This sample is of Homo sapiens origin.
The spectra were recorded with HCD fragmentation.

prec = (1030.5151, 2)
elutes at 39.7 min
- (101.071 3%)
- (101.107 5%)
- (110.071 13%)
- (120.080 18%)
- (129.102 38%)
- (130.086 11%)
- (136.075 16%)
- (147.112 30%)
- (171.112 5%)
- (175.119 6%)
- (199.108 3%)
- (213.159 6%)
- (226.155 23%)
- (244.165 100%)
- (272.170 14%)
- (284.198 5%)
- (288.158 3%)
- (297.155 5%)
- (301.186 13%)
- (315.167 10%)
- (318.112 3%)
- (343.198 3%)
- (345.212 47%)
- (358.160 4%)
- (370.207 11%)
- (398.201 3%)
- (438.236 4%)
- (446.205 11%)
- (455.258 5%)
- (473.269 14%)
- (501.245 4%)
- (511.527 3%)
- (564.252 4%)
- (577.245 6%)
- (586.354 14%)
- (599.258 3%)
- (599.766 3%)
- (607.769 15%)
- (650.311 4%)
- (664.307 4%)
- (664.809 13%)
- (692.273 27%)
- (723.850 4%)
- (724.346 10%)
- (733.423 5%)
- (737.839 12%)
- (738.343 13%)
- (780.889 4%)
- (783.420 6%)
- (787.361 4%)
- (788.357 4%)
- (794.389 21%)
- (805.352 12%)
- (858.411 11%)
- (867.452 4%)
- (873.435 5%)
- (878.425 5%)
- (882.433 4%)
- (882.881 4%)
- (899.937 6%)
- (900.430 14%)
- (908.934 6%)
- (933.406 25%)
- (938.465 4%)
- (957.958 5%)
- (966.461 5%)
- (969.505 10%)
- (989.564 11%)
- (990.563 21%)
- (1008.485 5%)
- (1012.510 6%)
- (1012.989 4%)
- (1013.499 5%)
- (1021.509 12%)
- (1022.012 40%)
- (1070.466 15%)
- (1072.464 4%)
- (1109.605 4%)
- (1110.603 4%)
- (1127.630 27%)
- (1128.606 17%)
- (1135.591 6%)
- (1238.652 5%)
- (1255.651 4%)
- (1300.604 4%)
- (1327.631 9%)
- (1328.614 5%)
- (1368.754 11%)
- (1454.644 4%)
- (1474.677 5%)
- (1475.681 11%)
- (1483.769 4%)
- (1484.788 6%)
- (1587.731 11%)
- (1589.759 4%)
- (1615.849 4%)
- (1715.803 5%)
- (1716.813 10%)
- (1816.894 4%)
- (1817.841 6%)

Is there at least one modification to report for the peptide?
None to report.

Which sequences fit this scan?
KGEMMDLQHGSLFLQTPK [0.99]

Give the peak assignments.
y1	147.112
y2	244.165
y3	345.212
y4	473.269
y5	586.354
y6	733.423
y9	990.563
y10	1127.630
y12	1368.754
y13	1483.769
y15(2+)	873.435
y17(2+)	966.461
b3	315.167
b4	446.205
b5	577.245
b6	692.273
b7	805.352
b8	933.406
b9	1070.466
b10(2+)	564.252
b11(2+)	607.769
b12	1327.631
b12(2+)	664.307
b13	1474.677
b13(2+)	737.839
b14(2+)	794.389
b15	1715.803
b15(2+)	858.411
b16	1816.894
b16(2+)	908.934
y1-H2O	129.102
y1-NH3	130.086
y2-H2O	226.155
y4-H2O	455.258
y10-H2O	1109.605
y10-NH3	1110.603
y11-NH3	1238.652
y17-NH3(2+)	957.958
b3-H2O	297.155
b7-H2O	787.361
b11-NH3(2+)	599.258
b16-H2O(2+)	899.937
b16-NH3(2+)	900.430
a1	101.107
p-H2O(2+)	1021.509
p-NH3(2+)	1022.012
internal-TP-CO	171.112
internal-TP	199.108
internal-GEM	318.112
internal-LQT	343.198
Imm-Q	101.071
Imm-H	110.071
Imm-F	120.080
b13(2+) isotope	738.343
b15 isotope	1716.813